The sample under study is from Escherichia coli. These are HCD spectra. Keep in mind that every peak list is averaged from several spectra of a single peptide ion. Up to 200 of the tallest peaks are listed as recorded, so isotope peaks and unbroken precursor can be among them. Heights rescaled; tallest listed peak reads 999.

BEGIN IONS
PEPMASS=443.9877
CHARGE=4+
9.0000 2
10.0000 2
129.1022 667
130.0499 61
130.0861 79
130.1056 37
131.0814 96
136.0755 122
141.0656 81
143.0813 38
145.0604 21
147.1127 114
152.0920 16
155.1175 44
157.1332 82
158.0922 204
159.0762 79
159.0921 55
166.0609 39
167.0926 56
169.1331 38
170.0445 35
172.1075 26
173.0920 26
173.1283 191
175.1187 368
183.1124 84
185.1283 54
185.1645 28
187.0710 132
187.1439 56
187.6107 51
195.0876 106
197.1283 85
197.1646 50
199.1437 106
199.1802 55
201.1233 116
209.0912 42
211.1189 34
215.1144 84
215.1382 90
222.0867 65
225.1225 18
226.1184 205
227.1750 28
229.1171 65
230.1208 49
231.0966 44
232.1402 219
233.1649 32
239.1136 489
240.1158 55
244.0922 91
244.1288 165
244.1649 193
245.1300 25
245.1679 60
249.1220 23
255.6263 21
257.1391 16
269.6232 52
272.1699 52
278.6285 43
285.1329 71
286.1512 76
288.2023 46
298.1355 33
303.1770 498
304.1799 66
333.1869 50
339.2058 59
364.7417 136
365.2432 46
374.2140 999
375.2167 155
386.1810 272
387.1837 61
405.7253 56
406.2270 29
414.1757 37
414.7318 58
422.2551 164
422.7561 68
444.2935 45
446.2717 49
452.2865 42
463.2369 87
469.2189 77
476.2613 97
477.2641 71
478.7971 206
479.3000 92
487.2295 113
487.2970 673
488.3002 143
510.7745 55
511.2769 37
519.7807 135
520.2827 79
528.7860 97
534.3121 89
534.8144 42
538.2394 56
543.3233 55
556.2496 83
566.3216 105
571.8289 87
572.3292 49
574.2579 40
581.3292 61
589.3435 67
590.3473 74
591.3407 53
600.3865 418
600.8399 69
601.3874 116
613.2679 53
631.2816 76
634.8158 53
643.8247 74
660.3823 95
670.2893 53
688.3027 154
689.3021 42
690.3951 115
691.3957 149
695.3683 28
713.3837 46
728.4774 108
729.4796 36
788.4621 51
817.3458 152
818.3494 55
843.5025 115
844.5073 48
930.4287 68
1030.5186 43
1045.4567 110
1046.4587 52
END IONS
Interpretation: THFTSGGELDKLLAAGR (secure, 99%)
PTMs: none
Elemental formula: C77H125N23O25
Theoretical neutral mass: 1771.9217 Da
Bonds covered: 15 of 16
Protein match: Thiosulfate-binding protein (cysP, P16700)
Species: Escherichia coli
Order taken from the database: T1-H2
Peak labels: y1 (175.1187); y2 (232.1402); y3 (303.1770); y3^2 (152.0920); y4 (374.2140); y4^2 (187.6107); y5 (487.2970); y6 (600.3865); y7 (728.4774); y7^2 (364.7417); y8 (843.5025); y8^2 (422.2551); y9^2 (478.7971); y10^2 (543.3233); y11^2 (571.8289); b2 (239.1136); b3 (386.1810); b4 (487.2295); b5 (574.2579); b6 (631.2816); b7 (688.3027); b8 (817.3458); b9 (930.4287); b10 (1045.4567); b12^2 (643.8247); y1-NH3 (158.0922); y2-NH3 (215.1144); y3-NH3 (286.1512); y10-H2O^2 (534.3121); b4-H2O (469.2189); b5-H2O (556.2496); b5-H2O^2 (278.6285); b6-H2O (613.2679); b7-H2O (670.2893); b12-H2O^2 (634.8158); a2 (211.1189); AA internal (143.0813); SG internal (145.0604); LA-CO internal (157.1332); GE-CO internal (159.0762); LA internal (185.1283); GE internal (187.0710); LL-CO internal (199.1802); LD-CO internal (201.1233); LL internal (227.1750); LD internal (229.1171); GGE internal (244.0922); DK internal (244.1288); FT internal (249.1220); HF-CO internal (257.1391); HF internal (285.1329); y1-NH3 iso1 (159.0921); b2 iso1 (240.1158); DK internal iso1 (245.1300); y3 iso1 (304.1799); y7^2 iso1 (365.2432); y4 iso1 (375.2167); b3 iso1 (387.1837); y8^2 iso1 (422.7561); y9^2 iso1 (479.3000); y5 iso1 (488.3002); y10-H2O^2 iso1 (534.8144); y11^2 iso1 (572.3292); y6 iso1 (601.3874); b7 iso1 (689.3021); y7 iso1 (729.4796); b8 iso1 (818.3494); y8 iso1 (844.5073); b10 iso1 (1046.4587)